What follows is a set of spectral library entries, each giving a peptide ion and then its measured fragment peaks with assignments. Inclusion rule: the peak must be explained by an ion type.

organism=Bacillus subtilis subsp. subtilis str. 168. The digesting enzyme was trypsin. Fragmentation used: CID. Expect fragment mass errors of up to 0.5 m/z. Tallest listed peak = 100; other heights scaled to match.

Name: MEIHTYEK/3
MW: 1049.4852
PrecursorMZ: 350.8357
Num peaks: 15
129.1 3 y1-H2O
147.0 4 y1
233.1 7 a2
256.1 5 b4(2+)
261.1 12 b2
270.7 6 y4(2+)
339.1 27 y5(2+)
386.8 17 y6-H2O(2+)
395.7 34 y6(2+)
439.2 4 y3
451.3 100 y7-H2O(2+)
460.3 77 y7(2+)
511.3 3 b4
540.3 7 y4
677.3 3 y5
Estimated probability: 99%